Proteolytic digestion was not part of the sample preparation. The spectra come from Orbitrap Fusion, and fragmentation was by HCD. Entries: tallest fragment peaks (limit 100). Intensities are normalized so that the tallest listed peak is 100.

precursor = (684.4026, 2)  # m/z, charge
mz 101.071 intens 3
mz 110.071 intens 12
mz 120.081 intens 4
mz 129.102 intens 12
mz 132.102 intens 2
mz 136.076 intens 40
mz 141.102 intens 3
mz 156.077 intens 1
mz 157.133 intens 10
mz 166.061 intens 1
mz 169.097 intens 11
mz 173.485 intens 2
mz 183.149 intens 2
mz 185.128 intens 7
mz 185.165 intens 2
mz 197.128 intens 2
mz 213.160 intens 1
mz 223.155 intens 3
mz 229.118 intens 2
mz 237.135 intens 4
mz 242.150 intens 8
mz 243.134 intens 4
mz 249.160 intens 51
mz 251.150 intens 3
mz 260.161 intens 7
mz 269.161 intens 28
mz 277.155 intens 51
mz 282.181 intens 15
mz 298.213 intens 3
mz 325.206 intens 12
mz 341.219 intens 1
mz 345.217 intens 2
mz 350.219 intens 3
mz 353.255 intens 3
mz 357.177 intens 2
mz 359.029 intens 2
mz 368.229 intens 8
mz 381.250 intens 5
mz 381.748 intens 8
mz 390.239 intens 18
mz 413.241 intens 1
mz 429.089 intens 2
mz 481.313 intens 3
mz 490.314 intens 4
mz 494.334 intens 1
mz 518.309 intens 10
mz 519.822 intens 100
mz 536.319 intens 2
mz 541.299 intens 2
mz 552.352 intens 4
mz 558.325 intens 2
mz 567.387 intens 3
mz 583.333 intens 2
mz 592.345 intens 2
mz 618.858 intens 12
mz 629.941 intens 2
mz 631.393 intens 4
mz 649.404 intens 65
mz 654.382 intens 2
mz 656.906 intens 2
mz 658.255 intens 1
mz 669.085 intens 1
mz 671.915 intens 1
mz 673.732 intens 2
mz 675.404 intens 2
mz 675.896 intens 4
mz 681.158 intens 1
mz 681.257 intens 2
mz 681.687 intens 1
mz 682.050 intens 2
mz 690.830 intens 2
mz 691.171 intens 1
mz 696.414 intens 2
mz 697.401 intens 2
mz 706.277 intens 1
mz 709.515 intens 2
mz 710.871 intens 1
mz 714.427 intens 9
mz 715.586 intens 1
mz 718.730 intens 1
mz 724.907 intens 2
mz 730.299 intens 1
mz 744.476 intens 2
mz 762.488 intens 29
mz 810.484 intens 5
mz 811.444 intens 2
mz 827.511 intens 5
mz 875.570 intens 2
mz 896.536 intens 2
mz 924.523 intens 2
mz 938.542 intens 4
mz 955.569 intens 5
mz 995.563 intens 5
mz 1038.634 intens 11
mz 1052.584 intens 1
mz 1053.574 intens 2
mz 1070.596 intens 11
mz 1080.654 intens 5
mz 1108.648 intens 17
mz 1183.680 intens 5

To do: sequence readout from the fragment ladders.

Precursor at m/z 684.4026 and 2+, hence neutral mass 1366.791 Da.

y series, C-terminal residue first, counted from water plus a proton (19.018):
y1 132.102: +113.084 = L/I
y2 260.161: +128.059 = Q
y 558.325: +298.164 = residues not identified by this step
y 714.427: +156.102 = R
y 827.511: +113.084 = L/I
y 955.569: +128.058 = Q
y 1070.596: +115.027 = D
y 1183.680: +113.084 = L/I
Intact peptide (MH+) less the final y ion: 184.12 = tentatively A + L/I, order unknown

The b ladder begins at 1.007 (a proton) and is read from the N-terminus:
b2 185.128: +184.121 = tentatively A + L/I, order unknown
b3 298.213: +113.085 = L/I
b4 413.241: +115.028 = D
b5 541.299: +128.058 = Q
b6 654.382: +113.083 = L/I
b7 810.484: +156.102 = R
b8 938.542: +128.058 = Q
b9 995.563: +57.021 = G
b10 1108.648: +113.085 = L/I
Gap from the last b ion to MH+ - H2O: 241.14 = tentatively L/I + Q, order unknown

From these steps alone: {184.121}LDQLRQGLQL. Any L could be I.

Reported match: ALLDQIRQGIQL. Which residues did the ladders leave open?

Gap 184.121 -> AL (184.121)
The peptide's calculated mass is 1366.793 Da.

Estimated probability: 99%
Peak annotations: y1 = 132.102 | y2 = 260.161 | y5 = 558.325 | y6 = 714.427 | y7 = 827.511 | y8 = 955.569 | y9 = 1070.596 | y10 = 1183.680 | y10++ = 592.345 | b2 = 185.128 | b3 = 298.213 | b4 = 413.241 | b5 = 541.299 | b6 = 654.382 | b7 = 810.484 | b8 = 938.542 | b9 = 995.563 | b10 = 1108.648 | b11++ = 618.858 | y2-H2O = 242.150 | y2-NH3 = 243.134 | y6-NH3 = 697.401 | y9-H2O = 1052.584 | y9-NH3 = 1053.574 | y10-H2O++ = 583.333 | a2 = 157.133 | a10 = 1080.654 | precursor-H2O++ = 675.404 | precursor-NH3++ = 675.896 | imm Q = 101.071